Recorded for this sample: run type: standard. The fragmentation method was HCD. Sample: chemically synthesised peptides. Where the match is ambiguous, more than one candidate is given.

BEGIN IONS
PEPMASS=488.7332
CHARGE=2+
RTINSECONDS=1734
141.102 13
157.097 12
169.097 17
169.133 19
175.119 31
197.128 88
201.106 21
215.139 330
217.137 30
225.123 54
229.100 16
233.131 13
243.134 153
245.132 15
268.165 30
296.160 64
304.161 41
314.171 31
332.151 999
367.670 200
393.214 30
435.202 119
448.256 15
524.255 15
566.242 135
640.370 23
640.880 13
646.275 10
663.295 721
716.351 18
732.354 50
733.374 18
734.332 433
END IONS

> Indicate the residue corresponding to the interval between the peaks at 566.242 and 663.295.
The spacing of 97.053 matches proline (P), whose residue mass is 97.053.

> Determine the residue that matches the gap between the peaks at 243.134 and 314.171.
A difference of 71.037 is observed; it matches alanine (A), residue mass 71.037.

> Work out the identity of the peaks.
ion	m/z
y1 +R	175.12
y2 +E	304.16
y3 +M	435.20
y4 +M	566.24
y5 +P	663.30
y5²⁺	332.15
y6 +A	734.33
y6²⁺	367.67
b2 +EI	243.13
b3 +A	314.17
y5-NH3	646.28
b2-H2O	225.12
b3-H2O	296.16
b4-H2O	393.21
b5-H2O	524.26
a2	215.14
int. AP-CO	141.10
int. AP	169.10
int. PM-CO	201.11
int. PM	229.10

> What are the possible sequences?
EIAPMMER 0.99

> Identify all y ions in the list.
y1, y2, y3, y4, y5 and y6.